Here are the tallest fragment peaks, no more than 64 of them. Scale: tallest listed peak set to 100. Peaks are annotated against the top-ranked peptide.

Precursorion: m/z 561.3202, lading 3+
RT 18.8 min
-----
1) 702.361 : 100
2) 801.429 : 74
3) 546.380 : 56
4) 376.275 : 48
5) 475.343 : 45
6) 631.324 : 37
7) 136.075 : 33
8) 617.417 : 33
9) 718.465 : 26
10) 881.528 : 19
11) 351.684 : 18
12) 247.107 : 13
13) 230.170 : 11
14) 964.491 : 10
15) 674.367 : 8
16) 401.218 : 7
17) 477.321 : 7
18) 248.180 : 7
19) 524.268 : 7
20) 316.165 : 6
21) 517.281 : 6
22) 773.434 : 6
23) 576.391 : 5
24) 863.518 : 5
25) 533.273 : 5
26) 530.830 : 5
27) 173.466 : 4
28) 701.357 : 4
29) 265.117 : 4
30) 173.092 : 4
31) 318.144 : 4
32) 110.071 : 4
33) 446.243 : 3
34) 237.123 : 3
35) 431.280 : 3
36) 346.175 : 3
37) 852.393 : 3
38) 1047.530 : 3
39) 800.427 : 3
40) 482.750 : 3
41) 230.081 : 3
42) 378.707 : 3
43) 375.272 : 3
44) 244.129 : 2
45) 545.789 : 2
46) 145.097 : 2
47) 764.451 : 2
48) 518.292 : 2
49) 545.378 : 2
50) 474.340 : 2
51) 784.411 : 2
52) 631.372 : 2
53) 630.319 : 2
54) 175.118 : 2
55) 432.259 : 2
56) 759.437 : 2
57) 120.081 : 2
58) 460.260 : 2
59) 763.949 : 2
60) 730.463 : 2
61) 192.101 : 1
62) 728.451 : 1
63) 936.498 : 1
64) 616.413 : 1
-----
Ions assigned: y1 +K(tmt) at 376.275; y2 +V at 475.343; y3 +A at 546.380; y4 +A at 617.417; y5 +T at 718.465; y6 +Y at 881.528; b2 +(tmt)-SE at 446.243; b3 +A at 517.281; b4 +N at 631.324; b5 +A at 702.361; b6 +V at 801.429; b7 +Y at 964.491; y6-H2O at 863.518; y6-H2O^2 at 432.259; b8-H2O at 1047.530; a5 at 674.367; a6 at 773.434; a7 at 936.498; int TA-CO at 145.097; int TA at 173.092; int YT-CO at 237.123; int TAA at 244.129; int YT-H2O at 247.107; int YT at 265.117; Imm-Y at 136.075; whole tag at 230.170
Possible sequences: {"(tmt)-SEANAVYTAAVK(tmt)": "99%"}
Elemental formula: C69[13C]8H126N16[15N]2O23
Calculated mass: 1680.9452 Da
Precursor error: -3.8 ppm
Backbone bonds with an ion: 10 of 11
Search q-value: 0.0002
Observed mass: 1680.939 Da
Residues the ladder does not order: S1-E2

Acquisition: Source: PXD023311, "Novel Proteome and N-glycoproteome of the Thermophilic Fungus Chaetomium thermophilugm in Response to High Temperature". This sample is of Thermochaetoides thermophila origin. Recorded for this sample: strain: CGMCC 3.17990; material: mycelium; medium: CCM medium; time: 3 days growth; temperature: 30, 50 and 55 °C mixed in one TMT set; fraction: 3. Protein cleavage by trypsin. Instrument and fragmentation method: Q Exactive Plus, HCD.